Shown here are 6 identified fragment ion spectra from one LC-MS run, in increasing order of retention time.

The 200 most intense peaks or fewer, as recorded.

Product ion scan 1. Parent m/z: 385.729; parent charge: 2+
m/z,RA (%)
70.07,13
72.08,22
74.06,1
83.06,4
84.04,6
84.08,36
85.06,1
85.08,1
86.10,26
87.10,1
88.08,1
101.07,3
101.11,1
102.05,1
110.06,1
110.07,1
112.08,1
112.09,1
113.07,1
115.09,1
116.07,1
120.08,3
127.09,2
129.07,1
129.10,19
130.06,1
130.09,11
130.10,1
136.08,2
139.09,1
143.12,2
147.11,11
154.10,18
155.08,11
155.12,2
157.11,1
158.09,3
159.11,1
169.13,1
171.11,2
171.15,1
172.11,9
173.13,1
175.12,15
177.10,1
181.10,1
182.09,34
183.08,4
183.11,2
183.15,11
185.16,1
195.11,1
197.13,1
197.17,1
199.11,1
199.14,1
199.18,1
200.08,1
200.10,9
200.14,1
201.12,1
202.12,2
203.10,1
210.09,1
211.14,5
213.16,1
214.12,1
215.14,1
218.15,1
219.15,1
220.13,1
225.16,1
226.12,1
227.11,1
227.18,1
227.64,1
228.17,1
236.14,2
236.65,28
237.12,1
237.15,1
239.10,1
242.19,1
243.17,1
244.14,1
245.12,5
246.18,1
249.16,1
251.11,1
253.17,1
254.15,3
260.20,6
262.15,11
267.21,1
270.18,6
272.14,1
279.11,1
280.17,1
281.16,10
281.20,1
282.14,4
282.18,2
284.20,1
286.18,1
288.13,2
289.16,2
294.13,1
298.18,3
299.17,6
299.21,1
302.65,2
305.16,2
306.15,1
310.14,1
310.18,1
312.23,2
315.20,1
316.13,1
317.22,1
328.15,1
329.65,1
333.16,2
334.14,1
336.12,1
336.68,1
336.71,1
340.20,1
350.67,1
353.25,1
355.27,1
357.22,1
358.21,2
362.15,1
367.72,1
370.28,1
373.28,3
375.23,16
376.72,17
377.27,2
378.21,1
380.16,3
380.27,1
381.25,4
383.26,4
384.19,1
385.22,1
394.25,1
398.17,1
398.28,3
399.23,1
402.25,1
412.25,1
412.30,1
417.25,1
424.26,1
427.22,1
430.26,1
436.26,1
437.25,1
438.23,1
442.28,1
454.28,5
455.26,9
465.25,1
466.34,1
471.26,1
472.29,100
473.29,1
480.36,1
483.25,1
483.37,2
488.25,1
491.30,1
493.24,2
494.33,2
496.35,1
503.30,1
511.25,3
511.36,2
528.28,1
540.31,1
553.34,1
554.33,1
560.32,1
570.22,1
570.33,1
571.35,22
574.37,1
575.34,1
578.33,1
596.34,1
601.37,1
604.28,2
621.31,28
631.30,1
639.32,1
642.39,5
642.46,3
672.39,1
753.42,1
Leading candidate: QAVPLSR - near certain, 99%
Mods: none
Fragment matches:
70.07: imm(P)
72.08: imm(V)
84.04: imm(Q-NH3)
86.10: imm(L/I)
87.10: imm(L/I)+i
101.07: a1
112.09: imm(R-NH3)
143.12: internal AV-CO
157.11: y1-H2O
158.09: y1-NH3
169.13: internal VP-CO
171.11: internal AV
172.11: a2
173.13: internal LS-CO
175.12: y1
182.09: b2-H2O
183.08: b2-NH3
183.11: internal LS-H2O
183.15: internal PL-CO
197.13: internal VP
200.10: b2
201.12: internal LS
211.14: internal PL
227.64: y4-H2O^2
236.65: y4^2
237.15: y4^2+i
244.14: y2-H2O
245.12: y2-NH3
262.15: y2
280.17: internal PLS-H2O
281.16: b3-H2O
282.14: b3-NH3
286.18: y5^2
298.18: internal PLS
299.17: b3
357.22: y3-H2O
358.21: y3-NH3
375.23: y3
376.72: precursor-H2O^2
378.21: b4-H2O
381.25: internal AVPL
454.28: y4-H2O
455.26: y4-NH3
472.29: y4
473.29: y4+i
491.30: b5-H2O
553.34: y5-H2O
554.33: y5-NH3
571.35: y5
578.33: b6-H2O
596.34: b6
642.39: y6
Likely also present: KAVVILK, 2+, precursor 385.78. Ions: y1 147.11, b2 200.14, y2 260.20, b3 299.21, y3 373.28, b4 398.28, b5 511.36

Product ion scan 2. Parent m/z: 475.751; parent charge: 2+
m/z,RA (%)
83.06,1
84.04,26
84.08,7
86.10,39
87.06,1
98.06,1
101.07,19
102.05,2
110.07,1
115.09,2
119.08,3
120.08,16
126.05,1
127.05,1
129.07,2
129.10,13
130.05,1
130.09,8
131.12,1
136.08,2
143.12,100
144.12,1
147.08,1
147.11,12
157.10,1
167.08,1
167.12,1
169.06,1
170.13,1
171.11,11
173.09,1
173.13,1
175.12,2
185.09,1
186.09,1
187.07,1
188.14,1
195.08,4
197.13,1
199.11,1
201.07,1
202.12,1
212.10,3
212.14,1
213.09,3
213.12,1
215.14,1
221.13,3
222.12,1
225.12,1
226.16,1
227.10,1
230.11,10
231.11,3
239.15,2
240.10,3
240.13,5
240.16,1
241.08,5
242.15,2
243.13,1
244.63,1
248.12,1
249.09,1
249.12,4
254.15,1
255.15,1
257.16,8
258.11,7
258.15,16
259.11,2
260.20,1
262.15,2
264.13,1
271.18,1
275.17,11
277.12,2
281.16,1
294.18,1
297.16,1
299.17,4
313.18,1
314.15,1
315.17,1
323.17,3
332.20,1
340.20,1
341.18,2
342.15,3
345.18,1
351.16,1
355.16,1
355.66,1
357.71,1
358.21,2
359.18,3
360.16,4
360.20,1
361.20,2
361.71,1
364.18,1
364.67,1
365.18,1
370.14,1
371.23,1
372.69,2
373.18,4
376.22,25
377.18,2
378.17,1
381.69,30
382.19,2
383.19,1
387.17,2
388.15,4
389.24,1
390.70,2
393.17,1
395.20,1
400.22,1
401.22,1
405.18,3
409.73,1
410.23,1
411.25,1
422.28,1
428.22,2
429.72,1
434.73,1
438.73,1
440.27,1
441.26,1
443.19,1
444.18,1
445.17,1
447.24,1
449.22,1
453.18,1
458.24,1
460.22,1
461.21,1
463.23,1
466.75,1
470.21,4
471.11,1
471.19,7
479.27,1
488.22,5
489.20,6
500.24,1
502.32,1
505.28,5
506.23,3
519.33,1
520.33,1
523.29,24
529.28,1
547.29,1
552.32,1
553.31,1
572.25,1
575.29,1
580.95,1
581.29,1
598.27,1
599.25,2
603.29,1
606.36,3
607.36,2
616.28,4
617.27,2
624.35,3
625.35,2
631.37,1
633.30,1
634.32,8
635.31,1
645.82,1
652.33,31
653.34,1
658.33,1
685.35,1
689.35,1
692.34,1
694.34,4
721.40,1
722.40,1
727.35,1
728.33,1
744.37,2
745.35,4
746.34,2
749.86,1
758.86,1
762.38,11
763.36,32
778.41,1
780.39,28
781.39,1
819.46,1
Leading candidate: GLQEFTQK - near certain, 99%
Mods: none
Fragment matches:
84.04: imm(E-H2O)
84.08: imm(K-NH3)
86.10: imm(L/I)
101.07: imm(Q)
102.05: imm(E)
120.08: imm(F)
129.10: y1-H2O
130.09: y1-NH3
143.12: a2
144.12: a2+i
147.11: y1
171.11: b2
202.12: internal TQ-CO
212.10: internal TQ-H2O
221.13: internal FT-CO
230.11: internal TQ
231.11: internal FT-H2O
240.10: internal QE-H2O
242.15: internal LQ
249.12: internal FT
257.16: y2-H2O
258.11: internal QE
258.15: y2-NH3
259.11: internal EF-H2O
262.15: y4^2
271.18: a3
275.17: y2
277.12: internal EF
281.16: b3-H2O
299.17: b3
358.21: y3-H2O
360.16: internal EFT-H2O
376.22: y3
377.18: internal FTQ
378.17: internal EFT
381.69: y6-H2O^2
382.19: y6-NH3^2
387.17: internal QEF-H2O
390.70: y6^2
400.22: a4
405.18: internal QEF
428.22: b4
438.73: y7-NH3^2
447.24: y7^2
466.75: precursor-H2O^2
505.28: y4-H2O
523.29: y4
547.29: a5
575.29: b5
634.32: y5-H2O
635.31: y5-NH3
652.33: y5
653.34: y5+i
658.33: b6-H2O
762.38: y6-H2O
763.36: y6-NH3
780.39: y6
781.39: y6+i
Likely also present: KPSPPVPPPSPAPR, 3+, precursor 475.27. Ions: y1 175.12, b2 226.16, y4 440.27, b6 606.36, y6 624.35, y7 721.40

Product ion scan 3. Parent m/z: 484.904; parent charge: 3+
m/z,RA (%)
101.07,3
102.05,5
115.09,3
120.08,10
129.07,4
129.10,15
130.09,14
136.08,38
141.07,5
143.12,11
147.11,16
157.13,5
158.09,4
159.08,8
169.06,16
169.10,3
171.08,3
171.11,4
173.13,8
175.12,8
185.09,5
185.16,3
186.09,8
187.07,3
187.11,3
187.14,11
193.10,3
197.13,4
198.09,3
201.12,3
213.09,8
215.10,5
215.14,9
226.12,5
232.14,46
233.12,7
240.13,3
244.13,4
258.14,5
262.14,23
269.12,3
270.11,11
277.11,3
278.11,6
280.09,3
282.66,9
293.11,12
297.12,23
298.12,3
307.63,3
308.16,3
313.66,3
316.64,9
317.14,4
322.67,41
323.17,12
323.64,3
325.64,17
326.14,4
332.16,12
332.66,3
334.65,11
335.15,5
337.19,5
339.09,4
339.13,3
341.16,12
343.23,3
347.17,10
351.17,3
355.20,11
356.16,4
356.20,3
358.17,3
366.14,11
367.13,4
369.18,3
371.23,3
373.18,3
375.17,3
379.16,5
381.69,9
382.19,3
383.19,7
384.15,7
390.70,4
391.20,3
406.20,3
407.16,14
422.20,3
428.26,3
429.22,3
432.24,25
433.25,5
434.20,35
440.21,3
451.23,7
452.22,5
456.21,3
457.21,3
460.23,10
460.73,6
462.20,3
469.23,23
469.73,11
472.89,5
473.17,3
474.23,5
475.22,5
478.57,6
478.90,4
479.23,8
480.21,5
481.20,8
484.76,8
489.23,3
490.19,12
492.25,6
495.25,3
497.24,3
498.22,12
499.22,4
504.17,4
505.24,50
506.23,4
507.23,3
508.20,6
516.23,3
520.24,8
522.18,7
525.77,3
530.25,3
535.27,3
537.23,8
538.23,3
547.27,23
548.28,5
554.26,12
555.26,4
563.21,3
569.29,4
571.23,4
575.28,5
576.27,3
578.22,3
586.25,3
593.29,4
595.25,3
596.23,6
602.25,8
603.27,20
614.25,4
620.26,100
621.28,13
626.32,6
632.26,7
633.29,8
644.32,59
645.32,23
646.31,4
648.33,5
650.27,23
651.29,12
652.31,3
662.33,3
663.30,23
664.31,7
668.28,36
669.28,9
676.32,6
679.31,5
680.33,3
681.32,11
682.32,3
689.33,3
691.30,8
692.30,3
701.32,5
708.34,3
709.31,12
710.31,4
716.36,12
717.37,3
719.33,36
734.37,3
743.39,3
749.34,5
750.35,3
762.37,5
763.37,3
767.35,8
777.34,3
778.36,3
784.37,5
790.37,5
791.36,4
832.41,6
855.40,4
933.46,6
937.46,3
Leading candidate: GGYEITIVDASDGR - near certain, 99%
Mods: none
Fragment matches:
102.05: imm(E)
136.08: imm(Y)
158.09: y1-NH3
175.12: y1
232.14: y2
278.11: b3
347.17: y3
351.17: y7-H2O^2
379.16: a4
406.20: internal YEI
407.16: b4
434.20: y4
479.23: precursor-NH3^3
492.25: a5
505.24: y5
520.24: b5
602.25: y6-H2O
603.27: b6-H2O
620.26: y6
689.33: y13-H2O^2
701.32: y7-H2O
716.36: b7-H2O
719.33: y7
734.37: b7
832.41: y8
933.46: y9

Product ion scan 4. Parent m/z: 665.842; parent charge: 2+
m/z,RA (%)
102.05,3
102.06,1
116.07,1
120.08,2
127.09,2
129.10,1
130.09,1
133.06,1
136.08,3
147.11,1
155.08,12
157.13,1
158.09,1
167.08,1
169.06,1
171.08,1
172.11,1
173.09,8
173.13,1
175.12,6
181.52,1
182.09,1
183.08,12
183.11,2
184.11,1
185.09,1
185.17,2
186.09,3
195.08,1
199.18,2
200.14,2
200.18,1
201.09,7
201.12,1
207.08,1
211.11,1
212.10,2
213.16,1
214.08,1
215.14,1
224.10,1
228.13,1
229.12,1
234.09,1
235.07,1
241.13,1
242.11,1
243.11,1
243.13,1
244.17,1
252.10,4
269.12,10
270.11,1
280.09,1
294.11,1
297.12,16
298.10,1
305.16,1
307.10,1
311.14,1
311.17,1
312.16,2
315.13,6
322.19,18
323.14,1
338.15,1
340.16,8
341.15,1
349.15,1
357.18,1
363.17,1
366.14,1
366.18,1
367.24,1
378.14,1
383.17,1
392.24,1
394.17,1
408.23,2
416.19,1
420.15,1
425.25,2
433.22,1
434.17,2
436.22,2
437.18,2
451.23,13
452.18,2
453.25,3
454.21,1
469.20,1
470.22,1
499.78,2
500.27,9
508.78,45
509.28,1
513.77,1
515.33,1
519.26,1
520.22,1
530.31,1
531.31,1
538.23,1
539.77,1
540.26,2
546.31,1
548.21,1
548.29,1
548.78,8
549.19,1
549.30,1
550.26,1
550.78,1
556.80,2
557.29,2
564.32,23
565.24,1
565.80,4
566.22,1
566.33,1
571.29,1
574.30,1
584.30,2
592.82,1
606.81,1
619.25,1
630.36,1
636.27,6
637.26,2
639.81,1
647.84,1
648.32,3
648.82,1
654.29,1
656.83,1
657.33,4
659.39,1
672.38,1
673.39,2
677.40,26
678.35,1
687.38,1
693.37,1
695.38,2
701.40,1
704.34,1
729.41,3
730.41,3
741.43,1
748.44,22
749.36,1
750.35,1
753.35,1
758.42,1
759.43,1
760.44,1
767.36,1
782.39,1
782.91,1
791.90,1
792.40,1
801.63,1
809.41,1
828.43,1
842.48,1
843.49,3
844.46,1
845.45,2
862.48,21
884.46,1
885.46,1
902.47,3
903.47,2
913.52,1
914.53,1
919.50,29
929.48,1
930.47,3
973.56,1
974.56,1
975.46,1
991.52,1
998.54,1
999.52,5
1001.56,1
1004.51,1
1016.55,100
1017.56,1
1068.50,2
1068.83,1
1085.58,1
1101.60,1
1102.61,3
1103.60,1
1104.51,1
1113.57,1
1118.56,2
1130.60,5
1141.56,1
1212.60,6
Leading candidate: EANPGNALLEFR - near certain, 99%
Mods: none
Protein match: D-glycerate 3-kinase, chloroplastic (KIW84_058247, A0A9D4X5U6)
Protein positions: 242-253
Fragment matches:
102.05: a1
120.08: imm(F)
127.09: internal PG-CO
155.08: internal PG
158.09: y1-NH3
173.09: a2
175.12: y1
183.08: b2-H2O
184.11: internal NP-CO
186.09: internal AN
201.09: b2
212.10: internal NP
215.14: internal LE-CO
243.11: internal GNA
243.13: internal LE
269.12: internal NPG
297.12: b3-H2O
298.10: b3-NH3
305.16: y2-NH3
315.13: b3
322.19: y2
340.16: internal ANPG
383.17: internal NPGN
394.17: b4-H2O
433.22: y3-H2O
451.23: y3
452.18: b5-NH3
453.25: internal PGNAL
469.20: b5
499.78: y9-H2O^2
500.27: y9-NH3^2
508.78: y9^2
546.31: y4-H2O
556.80: y10-H2O^2
557.29: y10-NH3^2
564.32: y4
565.24: b6-H2O
565.80: y10^2
566.22: b6-NH3
566.33: internal PGNALL
636.27: b7-H2O
637.26: b7-NH3
654.29: b7
656.83: precursor-H2O^2
657.33: precursor-NH3^2
659.39: y5-H2O
677.40: y5
748.44: y6
749.36: b8-H2O
845.45: y7-NH3
862.48: y7
902.47: y8-NH3
903.47: y8-NH3+i
919.50: y8
998.54: y9-H2O
999.52: y9-NH3
1016.55: y9
1017.56: y9+i
1113.57: y10-NH3
1130.60: y10

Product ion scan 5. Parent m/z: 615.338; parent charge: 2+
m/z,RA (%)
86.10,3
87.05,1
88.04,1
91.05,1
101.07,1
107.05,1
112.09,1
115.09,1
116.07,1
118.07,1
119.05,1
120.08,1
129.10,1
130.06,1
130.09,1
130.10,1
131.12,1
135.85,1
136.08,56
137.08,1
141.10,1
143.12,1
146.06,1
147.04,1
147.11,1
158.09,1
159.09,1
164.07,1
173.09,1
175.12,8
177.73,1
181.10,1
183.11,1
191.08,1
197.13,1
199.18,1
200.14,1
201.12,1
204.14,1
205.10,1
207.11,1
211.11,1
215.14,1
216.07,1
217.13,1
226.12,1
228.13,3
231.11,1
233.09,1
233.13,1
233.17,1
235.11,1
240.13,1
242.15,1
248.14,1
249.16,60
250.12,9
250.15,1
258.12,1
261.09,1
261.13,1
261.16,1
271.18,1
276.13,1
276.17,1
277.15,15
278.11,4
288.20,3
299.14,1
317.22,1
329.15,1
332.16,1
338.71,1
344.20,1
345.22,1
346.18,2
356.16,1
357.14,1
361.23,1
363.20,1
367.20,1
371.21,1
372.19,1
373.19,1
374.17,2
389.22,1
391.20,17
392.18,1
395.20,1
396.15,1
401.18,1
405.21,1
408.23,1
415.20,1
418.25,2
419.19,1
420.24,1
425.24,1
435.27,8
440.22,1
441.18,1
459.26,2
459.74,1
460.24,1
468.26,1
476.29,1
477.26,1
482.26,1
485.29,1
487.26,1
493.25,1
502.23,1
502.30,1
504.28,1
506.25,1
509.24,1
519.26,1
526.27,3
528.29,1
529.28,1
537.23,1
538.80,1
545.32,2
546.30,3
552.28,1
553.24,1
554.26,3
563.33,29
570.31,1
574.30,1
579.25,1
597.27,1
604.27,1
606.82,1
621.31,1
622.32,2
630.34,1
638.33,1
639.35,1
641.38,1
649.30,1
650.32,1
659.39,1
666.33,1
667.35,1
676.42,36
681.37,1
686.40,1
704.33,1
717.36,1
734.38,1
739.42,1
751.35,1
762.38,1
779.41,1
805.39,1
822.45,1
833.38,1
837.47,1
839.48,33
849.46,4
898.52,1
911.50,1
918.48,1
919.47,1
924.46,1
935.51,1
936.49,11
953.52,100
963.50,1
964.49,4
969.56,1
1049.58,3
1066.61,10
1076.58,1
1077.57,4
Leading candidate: YLNYIQFIR - near certain, 99%
Mods: none
Protein match: Protein TIC 214 (ycf1, A0A0F6NG81)
Protein positions: 1105-1113
Fragment matches:
86.10: imm(L/I)
87.05: imm(N)
101.07: imm(Q)
112.09: imm(R-NH3)
120.08: imm(F)
136.08: imm(Y)
137.08: imm(Y)+i
158.09: y1-NH3
175.12: y1
200.14: internal LN-CO
228.13: internal LN
233.17: internal FI-CO
242.15: internal IQ
248.14: internal QF-CO
249.16: a2
250.12: internal NY-CO
261.16: internal FI
271.18: y2-NH3
276.13: internal QF
277.15: b2
278.11: internal NY
288.20: y2
338.71: y5^2
363.20: a3
373.19: b3-H2O
374.17: b3-NH3
389.22: internal IQF
391.20: b3
405.21: internal YIQ
418.25: y3-NH3
420.24: y6^2
435.27: y3
477.26: y7^2
502.30: internal IQFI
504.28: internal LNYI
519.26: internal NYIQ
526.27: a4
537.23: b4-NH3
545.32: y4-H2O
546.30: y4-NH3
552.28: internal YIQF
554.26: b4
563.33: y4
606.82: precursor-NH3^2
639.35: a5
650.32: b5-NH3
659.39: y5-NH3
667.35: b5
676.42: y5
822.45: y6-NH3
839.48: y6
924.46: b7-H2O
936.49: y7-NH3
953.52: y7
1049.58: y8-NH3
1066.61: y8

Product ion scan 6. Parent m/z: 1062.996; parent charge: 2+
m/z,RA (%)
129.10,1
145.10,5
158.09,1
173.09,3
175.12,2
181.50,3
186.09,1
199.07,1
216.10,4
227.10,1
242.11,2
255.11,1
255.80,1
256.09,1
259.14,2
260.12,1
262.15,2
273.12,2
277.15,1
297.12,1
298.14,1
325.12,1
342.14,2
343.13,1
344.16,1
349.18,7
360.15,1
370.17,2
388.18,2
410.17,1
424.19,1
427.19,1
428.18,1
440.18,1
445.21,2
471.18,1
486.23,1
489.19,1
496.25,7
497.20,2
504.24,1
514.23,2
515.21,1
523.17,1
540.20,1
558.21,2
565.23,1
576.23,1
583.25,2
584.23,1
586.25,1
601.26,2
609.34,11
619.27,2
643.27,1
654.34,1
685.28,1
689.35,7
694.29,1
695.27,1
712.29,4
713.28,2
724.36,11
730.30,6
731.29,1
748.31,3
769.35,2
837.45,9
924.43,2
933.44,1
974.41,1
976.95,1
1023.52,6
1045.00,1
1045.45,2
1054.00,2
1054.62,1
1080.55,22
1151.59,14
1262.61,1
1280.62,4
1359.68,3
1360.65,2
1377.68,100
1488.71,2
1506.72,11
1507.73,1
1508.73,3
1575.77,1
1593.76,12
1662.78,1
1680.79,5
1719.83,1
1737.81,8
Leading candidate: TASQGSSEPEAGWLDLFSSR - near certain, 99%
Mods: none
Protein match: Major facilitator superfamily (MFS) profile domain-containing protein (KIW84_012097, A0A9D5BGL9)
Protein positions: 326-345
Fragment matches:
145.10: a2
158.09: y1-NH3
173.09: b2
175.12: y1
186.09: internal QG
216.10: internal SQ
227.10: internal EP
242.11: b3-H2O
255.11: internal SQG-H2O
260.12: b3
262.15: y2
273.12: internal SQG
298.14: internal PEA
344.16: internal ASQG
349.18: y3
360.15: internal SQGS
370.17: b4-H2O
388.18: b4
427.19: b5-H2O
428.18: b5-NH3
445.21: b5
496.25: y4
514.23: b6-H2O
515.21: b6-NH3
601.26: b7-H2O
609.34: y5
619.27: b7
689.35: y12^2
724.36: y6
730.30: b8-H2O
731.29: b8-NH3
748.31: b8
837.45: y7
924.43: y17-H2O^2
933.44: y17^2
974.41: b10
976.95: y18^2
1023.52: y8
1045.45: b11
1054.00: precursor-H2O^2
1080.55: y9
1151.59: y10
1262.61: y11-H2O
1280.62: y11
1359.68: y12-H2O
1360.65: y12-NH3
1377.68: y12
1488.71: y13-H2O
1506.72: y13
1507.73: y13+i
1593.76: y14
1662.78: y15-H2O
1680.79: y15
1737.81: y16

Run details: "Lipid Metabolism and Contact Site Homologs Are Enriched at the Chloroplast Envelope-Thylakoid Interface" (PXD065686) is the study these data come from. The biological material was derived from Lathyrus oleraceus. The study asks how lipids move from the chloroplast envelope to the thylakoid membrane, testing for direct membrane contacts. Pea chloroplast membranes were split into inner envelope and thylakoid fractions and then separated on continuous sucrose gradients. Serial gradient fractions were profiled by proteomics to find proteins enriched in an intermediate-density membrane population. The sample: material: chloroplast membrane fraction; extract: sucrose gradient membrane fraction, in-gel tryptic digest. The proteins had been digested by trypsin. These spectra were measured on Orbitrap Eclipse.